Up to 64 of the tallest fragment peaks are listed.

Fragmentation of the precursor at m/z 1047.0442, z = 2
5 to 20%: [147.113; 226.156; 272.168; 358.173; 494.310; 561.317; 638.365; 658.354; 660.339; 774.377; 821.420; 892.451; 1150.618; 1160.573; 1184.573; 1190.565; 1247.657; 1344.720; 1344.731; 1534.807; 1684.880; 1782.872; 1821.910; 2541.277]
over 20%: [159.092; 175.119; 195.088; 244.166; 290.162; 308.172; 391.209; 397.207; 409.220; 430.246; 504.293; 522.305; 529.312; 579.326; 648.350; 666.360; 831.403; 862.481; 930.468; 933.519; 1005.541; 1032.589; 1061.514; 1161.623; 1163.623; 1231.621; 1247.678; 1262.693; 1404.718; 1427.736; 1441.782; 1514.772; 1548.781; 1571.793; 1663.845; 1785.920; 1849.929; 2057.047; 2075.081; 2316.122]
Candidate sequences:
#1 HGLTLGSPVAVMVGNTEWPK - 0.99
Molecular formula: C94H149N25O27S; Calculated monoisotopic mass: 2092.0775 Da; Bonds covered: 17 of 19; Source protein: Chorismate synthase (aroC, A0ABY3ZBI2); Species: Streptomyces rimosus; Measured neutral mass: 2092.074 Da
Peak labels:
244.166	y2
1427.736	y13
1032.589	b11
1571.793	y15
195.088	b2
666.360	b7
1663.845	b17
933.519	b10
1061.514	y9
1849.929	b18
430.246	y3
831.403	y7
308.172	b3
1163.623	b12
159.092	imm(W)
290.162	b3-H2O
391.209	b4-H2O
1262.693	b13
522.305	b5
1231.621	y11
1785.920	y17
648.350	b7-H2O
409.220	b4
862.481	b9
504.293	b5-H2O
579.326	b6
1514.772	y14
930.468	y8
147.113	y1
1160.573	y10
226.156	y2-H2O
1684.880	y16
494.310	a5
660.339	y5
561.317	b6-H2O
774.377	y6
1534.807	b16
638.365	a7

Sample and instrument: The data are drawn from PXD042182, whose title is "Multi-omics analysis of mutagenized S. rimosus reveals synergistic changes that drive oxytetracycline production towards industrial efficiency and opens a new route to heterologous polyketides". Derived from Streptomyces rimosus subsp. rimosus. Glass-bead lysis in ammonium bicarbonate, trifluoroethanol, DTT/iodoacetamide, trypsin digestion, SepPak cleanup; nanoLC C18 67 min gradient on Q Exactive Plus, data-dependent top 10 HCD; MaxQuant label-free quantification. The sample: material: cells. Digestion: trypsin. Charge deconvolution was applied to those fragments whose charge was readable.